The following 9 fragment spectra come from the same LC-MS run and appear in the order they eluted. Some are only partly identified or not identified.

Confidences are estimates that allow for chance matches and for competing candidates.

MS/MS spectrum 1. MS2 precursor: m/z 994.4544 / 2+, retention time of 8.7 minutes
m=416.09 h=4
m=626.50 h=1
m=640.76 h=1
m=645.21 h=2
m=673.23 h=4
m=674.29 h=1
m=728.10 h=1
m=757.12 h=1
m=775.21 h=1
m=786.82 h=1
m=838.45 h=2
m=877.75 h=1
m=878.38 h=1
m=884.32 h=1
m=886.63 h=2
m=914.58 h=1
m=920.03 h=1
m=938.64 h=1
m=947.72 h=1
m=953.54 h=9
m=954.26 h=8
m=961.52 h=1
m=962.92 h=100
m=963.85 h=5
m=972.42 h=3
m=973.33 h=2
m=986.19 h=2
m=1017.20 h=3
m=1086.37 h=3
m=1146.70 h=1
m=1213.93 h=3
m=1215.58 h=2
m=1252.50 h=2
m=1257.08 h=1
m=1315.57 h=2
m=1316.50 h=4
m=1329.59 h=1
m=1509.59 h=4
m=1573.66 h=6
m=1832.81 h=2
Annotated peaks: 416.09 -> b2 | 673.23 -> b5 | 972.42 -> b8 | 1086.37 -> b9 | 954.26 -> b8-H2O | 674.29 -> b5 isotope | 973.33 -> b8 isotope
Peptide matches:
  (tmt)-GEP(ox)GSP(ox)GENGAP(ox)GQM(ox)GPR 25%
  (tmt)-GEP(ox)GSP(ox)GENGAP(ox)GQMGP(ox)R 10%
  other 65%
Positional isomers that this scan does not fully resolve.

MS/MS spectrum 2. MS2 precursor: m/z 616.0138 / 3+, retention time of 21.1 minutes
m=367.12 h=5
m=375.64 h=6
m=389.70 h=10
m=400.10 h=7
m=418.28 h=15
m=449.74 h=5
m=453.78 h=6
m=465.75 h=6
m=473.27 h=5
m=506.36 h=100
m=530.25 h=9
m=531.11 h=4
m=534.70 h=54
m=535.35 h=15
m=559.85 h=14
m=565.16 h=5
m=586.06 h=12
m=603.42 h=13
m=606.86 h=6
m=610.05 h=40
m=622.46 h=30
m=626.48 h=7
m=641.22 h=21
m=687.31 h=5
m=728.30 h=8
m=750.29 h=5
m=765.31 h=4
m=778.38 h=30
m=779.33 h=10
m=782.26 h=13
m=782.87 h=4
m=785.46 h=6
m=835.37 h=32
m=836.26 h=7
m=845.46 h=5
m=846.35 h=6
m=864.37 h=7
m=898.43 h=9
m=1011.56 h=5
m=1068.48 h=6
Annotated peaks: 473.27 -> y2 | 530.25 -> y3 | 728.30 -> y5 | 785.46 -> y6 | 898.43 -> y7 | 449.74 -> y7++ | 1011.56 -> y8 | 506.36 -> y8++ | 1068.48 -> y9 | 534.70 -> y9++ | 603.42 -> y10++ | 400.10 -> b2 | 641.22 -> b5 | 778.38 -> b6 | 389.70 -> b6++ | 835.37 -> b7 | 418.28 -> b7++ | 559.85 -> b10++ | 687.31 -> b13++ | 465.75 -> b8-H2O++ | 610.05 -> p-H2O+++ | 779.33 -> b6 isotope | 836.26 -> b7 isotope
Peptide matches:
  (tmt)-GLP(ox)GAHGP(ox)P(ox)GPTGPK(tmt) 70%
  other 30%

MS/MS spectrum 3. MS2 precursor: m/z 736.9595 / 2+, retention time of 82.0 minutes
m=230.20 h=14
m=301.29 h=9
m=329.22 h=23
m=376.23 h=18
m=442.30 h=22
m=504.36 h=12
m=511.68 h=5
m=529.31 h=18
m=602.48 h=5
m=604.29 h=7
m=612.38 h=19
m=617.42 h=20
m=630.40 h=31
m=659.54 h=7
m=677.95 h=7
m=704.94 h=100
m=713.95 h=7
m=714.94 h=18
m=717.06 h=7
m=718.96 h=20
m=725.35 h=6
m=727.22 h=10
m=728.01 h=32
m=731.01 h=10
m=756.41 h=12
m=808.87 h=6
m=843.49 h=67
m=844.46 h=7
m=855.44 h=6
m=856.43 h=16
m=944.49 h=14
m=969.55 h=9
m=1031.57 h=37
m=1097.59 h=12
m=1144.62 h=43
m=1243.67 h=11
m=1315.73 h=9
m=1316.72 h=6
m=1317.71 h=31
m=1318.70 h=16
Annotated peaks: 376.23 -> y1 | 504.36 -> y2 | 617.42 -> y3 | 843.49 -> y5 | 944.49 -> y6 | 1031.57 -> y7 | 1144.62 -> y8 | 329.22 -> b1 | 442.30 -> b2 | 529.31 -> b3 | 630.40 -> b4 | 856.43 -> b6 | 969.55 -> b7 | 1097.59 -> b8 | 612.38 -> b4-H2O | 301.29 -> a1 | 602.48 -> a4 | 728.01 -> p-H2O++ | 844.46 -> y5 isotope
Peptide matches:
  (tmt)-VLSTPEIQK(tmt) 99%

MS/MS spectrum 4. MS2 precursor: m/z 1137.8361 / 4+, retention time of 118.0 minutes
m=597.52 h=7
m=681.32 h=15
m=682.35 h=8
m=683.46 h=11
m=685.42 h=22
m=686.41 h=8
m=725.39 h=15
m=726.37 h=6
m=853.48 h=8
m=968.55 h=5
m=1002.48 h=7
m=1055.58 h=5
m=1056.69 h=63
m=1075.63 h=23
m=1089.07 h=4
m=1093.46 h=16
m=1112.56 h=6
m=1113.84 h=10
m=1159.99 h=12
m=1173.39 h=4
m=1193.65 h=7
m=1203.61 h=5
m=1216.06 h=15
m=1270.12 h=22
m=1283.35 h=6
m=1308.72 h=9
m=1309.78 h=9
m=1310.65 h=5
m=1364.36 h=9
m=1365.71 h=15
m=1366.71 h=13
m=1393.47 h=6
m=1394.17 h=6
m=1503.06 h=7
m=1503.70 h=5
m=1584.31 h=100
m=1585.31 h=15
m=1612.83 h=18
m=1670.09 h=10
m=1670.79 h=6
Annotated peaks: 725.39 -> b5 | 968.55 -> b15++ | 1093.46 -> b9-NH3 | 1056.69 -> b27-NH3+++ or b27-H2O+++ | 1584.31 -> b27-H2O++ or b27-NH3++ | 726.37 -> b5 isotope
Peptide matches:
  (tmt)-TILPAAAQDVYYRDEIGN(deam)VSTSHLLILDDSVEM(ox)EIRPR isolated at M+2 20%
  (tmt)-TILPAAAQDVYYRDEIGNVSTSHLLILDDSVEMEIRP(ox)R isolated at M+3 10%
  (tmt)-DGLPGHPGQRGEVGFQGK(tmt)TGPPGPPGVVGPQGAAGETGPMGER 5%
  (tmt)-TILPAAAQDVYYRDEIGNVSTSHLLILDDSVEM(ox)EIRPR isolated at M+3 5%
  other 60%

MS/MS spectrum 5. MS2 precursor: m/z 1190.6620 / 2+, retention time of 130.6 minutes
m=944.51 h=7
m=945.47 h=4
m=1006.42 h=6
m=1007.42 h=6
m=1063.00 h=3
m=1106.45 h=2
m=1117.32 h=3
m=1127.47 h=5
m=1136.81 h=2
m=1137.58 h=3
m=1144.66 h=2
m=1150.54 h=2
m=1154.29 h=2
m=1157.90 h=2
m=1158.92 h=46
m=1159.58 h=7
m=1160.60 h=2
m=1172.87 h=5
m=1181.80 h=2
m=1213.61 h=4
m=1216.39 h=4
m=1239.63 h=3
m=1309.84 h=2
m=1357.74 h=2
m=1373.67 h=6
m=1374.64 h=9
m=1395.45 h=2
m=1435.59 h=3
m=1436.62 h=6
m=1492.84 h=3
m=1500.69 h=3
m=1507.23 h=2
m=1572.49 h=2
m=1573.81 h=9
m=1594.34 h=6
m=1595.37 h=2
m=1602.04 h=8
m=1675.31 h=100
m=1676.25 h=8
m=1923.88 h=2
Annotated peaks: 944.51 -> y6 | 1373.67 -> y10 | 1006.42 -> b6 | 1435.59 -> b10 | 1573.81 -> b11-H2O | 945.47 -> y6 isotope
Peptide matches:
  (tmt)-NIFWTDSNLDRIEVAK(tmt) isolated at M+1 35%
  other 65%

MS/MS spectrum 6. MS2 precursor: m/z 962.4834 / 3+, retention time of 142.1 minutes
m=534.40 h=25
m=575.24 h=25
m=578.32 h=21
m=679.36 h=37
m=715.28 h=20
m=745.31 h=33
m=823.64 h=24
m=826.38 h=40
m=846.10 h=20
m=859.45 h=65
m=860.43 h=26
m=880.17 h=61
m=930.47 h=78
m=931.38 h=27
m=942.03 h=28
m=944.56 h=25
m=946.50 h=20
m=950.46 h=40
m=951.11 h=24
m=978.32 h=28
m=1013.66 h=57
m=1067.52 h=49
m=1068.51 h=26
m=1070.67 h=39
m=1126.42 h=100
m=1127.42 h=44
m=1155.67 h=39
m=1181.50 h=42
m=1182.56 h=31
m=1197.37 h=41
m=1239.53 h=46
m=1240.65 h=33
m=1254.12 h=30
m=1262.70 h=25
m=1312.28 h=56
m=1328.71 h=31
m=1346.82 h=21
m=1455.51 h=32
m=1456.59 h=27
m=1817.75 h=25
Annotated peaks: 575.24 -> y5 | 745.31 -> y7 | 859.45 -> y8 | 930.47 -> y9 | 1067.52 -> y10 | 534.40 -> y10++ | 1181.50 -> y11 | 1328.71 -> y12 | 715.28 -> y13++ | 823.64 -> y15++ | 880.17 -> y16++ | 578.32 -> b4 | 679.36 -> b5 | 826.38 -> b6 | 1126.42 -> b9 | 1239.53 -> b10 | 1455.51 -> b12 | 1817.75 -> b15 | 978.32 -> b16++ | 1013.66 -> b17++ | 1070.67 -> b18++ | 1155.67 -> b20++ | 1262.70 -> b22++ | 1312.28 -> b23++ | 1346.82 -> b24-H2O++ | 860.43 -> y8 isotope | 931.38 -> y9 isotope | 1068.51 -> y10 isotope | 1127.42 -> b9 isotope | 1182.56 -> y11 isotope | 1240.65 -> b10 isotope | 1456.59 -> b12 isotope
Peptide matches:
  (tmt)-GAGYTFGQDISETFNHANGLTLVSR isolated at M+1 90%

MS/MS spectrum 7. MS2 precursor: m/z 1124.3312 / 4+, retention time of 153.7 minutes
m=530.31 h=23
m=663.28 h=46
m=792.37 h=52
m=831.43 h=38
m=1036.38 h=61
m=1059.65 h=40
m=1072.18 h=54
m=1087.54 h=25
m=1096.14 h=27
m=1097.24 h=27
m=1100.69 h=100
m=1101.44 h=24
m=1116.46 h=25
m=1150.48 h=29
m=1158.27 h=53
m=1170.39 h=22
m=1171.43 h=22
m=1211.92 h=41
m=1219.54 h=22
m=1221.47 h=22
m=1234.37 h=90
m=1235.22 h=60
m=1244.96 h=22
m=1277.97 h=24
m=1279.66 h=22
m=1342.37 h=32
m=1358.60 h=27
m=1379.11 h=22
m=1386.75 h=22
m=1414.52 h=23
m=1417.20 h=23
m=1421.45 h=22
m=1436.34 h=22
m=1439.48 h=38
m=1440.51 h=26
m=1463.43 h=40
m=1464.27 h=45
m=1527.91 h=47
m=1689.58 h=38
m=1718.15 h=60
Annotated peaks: 663.28 -> y6 | 792.37 -> y7 | 1059.65 -> y10 | 530.31 -> y10++ | 1116.46 -> y11 | 1279.66 -> y12 | 1439.48 -> y13 | 1211.92 -> y23++ | 831.43 -> b6 | 1036.38 -> b15++ | 1100.69 -> b16++ | 1234.37 -> b19++ | 1342.37 -> b21++ | 1414.52 -> b23++ | 1464.27 -> b24++ | 1527.91 -> b25++ | 1689.58 -> b27++ | 1718.15 -> b28++ | 1171.43 -> b9-H2O | 1440.51 -> y13 isotope
Peptide matches:
  (tmt)-YGGQPVPNFPSK(tmt)LQVEPAVDTSGVQC(cam)YGPGIEGQGVFR isolated at M+1 90%

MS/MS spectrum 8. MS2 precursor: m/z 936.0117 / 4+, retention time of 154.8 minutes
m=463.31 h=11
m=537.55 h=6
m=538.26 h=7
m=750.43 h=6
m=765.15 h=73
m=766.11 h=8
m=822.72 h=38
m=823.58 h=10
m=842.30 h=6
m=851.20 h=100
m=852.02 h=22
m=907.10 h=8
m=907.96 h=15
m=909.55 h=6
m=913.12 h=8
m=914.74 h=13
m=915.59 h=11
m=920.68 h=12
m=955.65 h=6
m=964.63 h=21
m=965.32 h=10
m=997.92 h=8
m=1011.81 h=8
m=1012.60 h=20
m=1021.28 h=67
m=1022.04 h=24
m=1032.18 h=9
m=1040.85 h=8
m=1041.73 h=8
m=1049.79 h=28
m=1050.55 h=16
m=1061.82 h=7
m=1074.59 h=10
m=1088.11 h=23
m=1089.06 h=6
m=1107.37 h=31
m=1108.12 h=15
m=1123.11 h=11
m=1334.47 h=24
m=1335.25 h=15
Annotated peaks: 463.31 -> y2 | 750.43 -> y4 | 1074.59 -> y7 | 765.15 -> y9++ | 822.72 -> y10++ | 851.20 -> y11++ | 964.63 -> b18++ | 1021.28 -> b19++ | 1049.79 -> b20++ | 1107.37 -> b21++ | 1334.47 -> b23++ | 997.92 -> b26+++ | 955.65 -> b18-H2O++
Peptide matches:
  TSVQTVVVGHAVEFEC(cam)LALGDPK(tmt)PQVTWSK(tmt) 60%
  other 40%

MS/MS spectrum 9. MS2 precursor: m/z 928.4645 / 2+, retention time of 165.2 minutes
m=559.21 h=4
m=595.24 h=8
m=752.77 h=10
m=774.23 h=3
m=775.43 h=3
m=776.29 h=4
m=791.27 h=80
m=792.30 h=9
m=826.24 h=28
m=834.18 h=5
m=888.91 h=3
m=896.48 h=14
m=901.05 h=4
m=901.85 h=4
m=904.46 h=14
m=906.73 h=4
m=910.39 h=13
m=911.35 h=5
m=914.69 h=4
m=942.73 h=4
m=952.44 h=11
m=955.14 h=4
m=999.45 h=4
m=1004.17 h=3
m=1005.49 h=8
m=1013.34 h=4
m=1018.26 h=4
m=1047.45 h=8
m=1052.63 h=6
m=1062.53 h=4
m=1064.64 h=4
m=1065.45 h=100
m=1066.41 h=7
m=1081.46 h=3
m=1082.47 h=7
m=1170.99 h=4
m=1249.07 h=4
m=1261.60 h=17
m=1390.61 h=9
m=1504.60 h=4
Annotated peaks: 595.24 -> y5 | 791.27 -> y7 | 904.46 -> y8 | 1005.49 -> y9 | 952.44 -> b8 | 1065.45 -> b9 | 1261.60 -> b11 | 1390.61 -> b12 | 1504.60 -> b14 | 1047.45 -> b9-H2O | 792.30 -> y7 isotope | 1066.41 -> b9 isotope
Peptide matches:
  (tmt)-SGMTTGSTLPVEGGFW 90%

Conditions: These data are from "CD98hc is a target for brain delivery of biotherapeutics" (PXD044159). Species of origin: Homo sapiens. Cleavage enzyme: trypsin. Recorded with CID fragmentation (instrument: Orbitrap Fusion). Fragment m/z values are accurate only to about 0.5.